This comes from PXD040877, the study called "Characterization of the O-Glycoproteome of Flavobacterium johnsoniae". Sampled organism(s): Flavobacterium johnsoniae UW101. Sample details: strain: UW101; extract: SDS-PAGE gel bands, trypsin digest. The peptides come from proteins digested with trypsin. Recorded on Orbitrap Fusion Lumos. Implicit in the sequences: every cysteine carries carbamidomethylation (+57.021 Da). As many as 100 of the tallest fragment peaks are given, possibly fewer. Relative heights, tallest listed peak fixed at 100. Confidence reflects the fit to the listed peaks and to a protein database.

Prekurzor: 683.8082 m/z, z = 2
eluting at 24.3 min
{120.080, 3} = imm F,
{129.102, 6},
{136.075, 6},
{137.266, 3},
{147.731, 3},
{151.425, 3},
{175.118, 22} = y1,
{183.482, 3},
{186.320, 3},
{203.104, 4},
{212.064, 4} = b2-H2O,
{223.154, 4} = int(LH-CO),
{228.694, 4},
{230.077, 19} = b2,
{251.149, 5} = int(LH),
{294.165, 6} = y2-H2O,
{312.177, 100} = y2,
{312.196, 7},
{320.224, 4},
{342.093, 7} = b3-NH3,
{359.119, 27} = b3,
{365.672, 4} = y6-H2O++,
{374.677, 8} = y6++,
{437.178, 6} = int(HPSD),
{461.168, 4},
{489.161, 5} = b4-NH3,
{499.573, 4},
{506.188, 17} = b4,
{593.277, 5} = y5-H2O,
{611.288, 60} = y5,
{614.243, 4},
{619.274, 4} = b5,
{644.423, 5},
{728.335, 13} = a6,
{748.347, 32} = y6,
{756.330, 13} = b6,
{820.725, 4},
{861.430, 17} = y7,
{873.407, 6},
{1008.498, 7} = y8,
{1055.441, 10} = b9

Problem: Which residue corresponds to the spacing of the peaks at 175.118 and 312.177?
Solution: That is a gap of 137.059, so it matches histidine (H) (residue mass 137.059).

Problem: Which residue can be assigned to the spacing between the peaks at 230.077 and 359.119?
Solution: The spacing of 129.042 matches glutamate (E), whose residue mass is 129.043.

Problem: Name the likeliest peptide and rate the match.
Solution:
1. DNEFLHPSDHR (0.99)

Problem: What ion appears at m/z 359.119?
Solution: m/z 359.119 corresponds to b3, i.e. the first 3 residues (DNE), charge 1+.